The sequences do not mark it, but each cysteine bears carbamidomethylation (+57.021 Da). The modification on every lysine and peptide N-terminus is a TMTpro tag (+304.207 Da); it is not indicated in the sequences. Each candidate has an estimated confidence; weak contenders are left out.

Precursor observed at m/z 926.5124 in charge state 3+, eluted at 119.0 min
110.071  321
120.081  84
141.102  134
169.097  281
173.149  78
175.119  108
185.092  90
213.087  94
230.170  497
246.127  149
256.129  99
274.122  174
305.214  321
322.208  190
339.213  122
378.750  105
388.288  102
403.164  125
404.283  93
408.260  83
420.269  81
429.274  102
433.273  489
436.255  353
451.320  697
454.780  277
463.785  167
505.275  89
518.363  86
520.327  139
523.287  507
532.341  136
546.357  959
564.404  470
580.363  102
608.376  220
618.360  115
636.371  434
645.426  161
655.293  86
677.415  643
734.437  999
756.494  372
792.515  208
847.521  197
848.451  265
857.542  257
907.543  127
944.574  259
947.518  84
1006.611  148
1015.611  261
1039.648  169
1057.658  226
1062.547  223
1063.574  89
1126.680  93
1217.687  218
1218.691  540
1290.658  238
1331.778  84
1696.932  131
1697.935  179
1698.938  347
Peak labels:
451.320: y1+ +K
580.363: y2+ +E
677.415: y3+ +P
339.213: y3++
734.437: y4+ +G
847.521: y5+ +L
1015.611: y7+ +PA
433.273: b1+ +Q
546.357: b2+ +L
756.494: b4+ +PL
857.542: b5+ +T
944.574: b6+ +S
1057.658: b7+ +I
1217.687: b8+ +C
1039.648: b7-H2O+
518.363: a2+
256.129: internal-SPA
403.164: internal-CLE
436.255: internal-PALGP
305.214: intact tag
Sequence: QLPLTSICLETDSPALGPEK
Confidence: high, 99%
Modifications: only the fixed ones
Chemical formula: C110[13C]14H207N25[15N]4O39S
Precursor mass error: -0.9 ppm
Intensity explained: 46%
Bonds covered: 13 of 19
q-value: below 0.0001

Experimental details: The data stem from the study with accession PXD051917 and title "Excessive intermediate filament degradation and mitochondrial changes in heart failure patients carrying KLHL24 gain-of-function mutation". organism=Homo sapiens. Cardiomyocytes were lysed in SDS, reduced, alkylated, digested with trypsin, labelled with TMTpro, pooled and split into 20 high-pH fractions. FFPE heart tissue was digested label-free. Both were run on nanoLC C18 with Orbitrap Exploris 480 DDA. Peptides were generated by digestion with trypsin. Spectra were acquired by HCD fragmentation; the instrument was Orbitrap Exploris 480.